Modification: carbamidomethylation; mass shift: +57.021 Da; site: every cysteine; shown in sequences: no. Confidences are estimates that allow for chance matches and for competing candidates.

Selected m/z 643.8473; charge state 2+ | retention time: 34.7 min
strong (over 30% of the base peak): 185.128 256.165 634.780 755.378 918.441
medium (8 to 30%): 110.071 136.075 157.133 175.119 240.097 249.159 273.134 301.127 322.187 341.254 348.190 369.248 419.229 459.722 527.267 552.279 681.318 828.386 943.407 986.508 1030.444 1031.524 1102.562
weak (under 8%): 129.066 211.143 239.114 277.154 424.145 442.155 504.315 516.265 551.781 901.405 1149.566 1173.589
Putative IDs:
1. LAALYLDTNHR | 99%
Modifications: none
Calculated mass: 1285.6779 Da
Mass error: +1.7 ppm
Matched intensity: 70%
Cleavages seen: 7 of 10
Neutral mass: 1285.680 Da
Marked peaks: 918.441 -> y7, 755.378 -> y6, 256.165 -> b3, 185.128 -> b2, 1031.524 -> y8, 527.267 -> y4, 157.133 -> a2, 1102.562 -> y9, 175.119 -> y1, 110.071 -> imm. H, 136.075 -> imm. Y, 341.254 -> a4, 249.159 -> internal LY-CO, 459.722 -> y7^2, 369.248 -> b4, 348.190 -> internal ALY, 419.229 -> internal AALY, 516.265 -> y8^2, 277.154 -> internal LY, 551.781 -> y9^2, 1173.589 -> y10
Likely interfering peptide: QQSDFETEFR, 2+, precursor 643.79. Ions: 322.187 -> y2, 552.279 -> y4, 681.318 -> y5, 828.386 -> y6, 943.407 -> y7, 1030.444 -> y8

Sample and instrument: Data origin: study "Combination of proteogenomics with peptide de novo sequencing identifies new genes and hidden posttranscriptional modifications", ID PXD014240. organism=Sordaria macrospora. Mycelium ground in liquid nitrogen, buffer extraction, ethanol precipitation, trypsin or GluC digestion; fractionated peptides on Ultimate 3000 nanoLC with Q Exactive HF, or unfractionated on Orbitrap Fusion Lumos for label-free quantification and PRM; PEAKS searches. Experimental condition: strain: R19027 (wild type); genotype: wild type; genome: PRJNA391581; material: mycelium; time: 7 days; medium: BMM liquid medium; method: trypsin digestion, pH 8. Proteolysis was carried out with trypsin.